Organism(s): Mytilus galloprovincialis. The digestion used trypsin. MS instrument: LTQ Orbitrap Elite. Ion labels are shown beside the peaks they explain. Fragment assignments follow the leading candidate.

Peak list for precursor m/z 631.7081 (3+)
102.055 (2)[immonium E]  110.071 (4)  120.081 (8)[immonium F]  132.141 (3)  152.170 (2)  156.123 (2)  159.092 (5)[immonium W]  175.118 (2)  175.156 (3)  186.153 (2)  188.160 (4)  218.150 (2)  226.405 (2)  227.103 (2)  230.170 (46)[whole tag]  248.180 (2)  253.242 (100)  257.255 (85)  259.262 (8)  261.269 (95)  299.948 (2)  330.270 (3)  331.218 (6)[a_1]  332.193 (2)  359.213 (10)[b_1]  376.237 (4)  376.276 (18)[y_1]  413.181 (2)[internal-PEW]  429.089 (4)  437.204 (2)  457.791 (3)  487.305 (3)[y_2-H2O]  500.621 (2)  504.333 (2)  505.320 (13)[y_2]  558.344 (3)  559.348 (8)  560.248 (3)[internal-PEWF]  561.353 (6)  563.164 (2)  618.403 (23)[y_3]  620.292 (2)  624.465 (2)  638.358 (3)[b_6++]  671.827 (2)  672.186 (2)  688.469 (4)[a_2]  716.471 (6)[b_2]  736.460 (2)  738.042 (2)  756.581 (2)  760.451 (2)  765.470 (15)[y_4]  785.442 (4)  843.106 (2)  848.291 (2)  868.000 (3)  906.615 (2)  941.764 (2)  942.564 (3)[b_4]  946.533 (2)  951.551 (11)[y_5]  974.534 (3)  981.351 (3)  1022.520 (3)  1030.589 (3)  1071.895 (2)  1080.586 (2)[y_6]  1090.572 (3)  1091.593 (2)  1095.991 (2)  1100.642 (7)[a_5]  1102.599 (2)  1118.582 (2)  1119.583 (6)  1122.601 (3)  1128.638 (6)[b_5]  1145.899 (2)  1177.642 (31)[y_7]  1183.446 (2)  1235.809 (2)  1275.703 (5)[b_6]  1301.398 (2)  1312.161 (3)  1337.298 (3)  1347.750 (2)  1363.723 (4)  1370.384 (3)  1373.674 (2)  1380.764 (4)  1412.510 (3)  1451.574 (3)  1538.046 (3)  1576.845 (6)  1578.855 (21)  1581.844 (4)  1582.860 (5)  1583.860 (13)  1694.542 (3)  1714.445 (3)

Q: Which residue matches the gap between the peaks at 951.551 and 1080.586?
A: The distance between the peaks is 129.035, which fits the residue mass of glutamate (E), 129.043.

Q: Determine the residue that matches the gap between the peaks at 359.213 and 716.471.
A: That is a gap of 357.258, so it matches lysine (K) with a TMT 6/10/11-plex tag (residue mass 357.258).

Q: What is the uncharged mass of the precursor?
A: Neutral mass = 3 × (m/z − 1.00728) = 1892.102 Da.

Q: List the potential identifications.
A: [+229.1629]-EK[+229.1629]PEWFLEK[+229.1629]
Reliability: 99%
Other contenders: -

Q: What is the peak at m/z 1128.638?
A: The signal at m/z 1128.638 corresponds to b_5, namely the first 5 residues (EKPEW), charge 1+.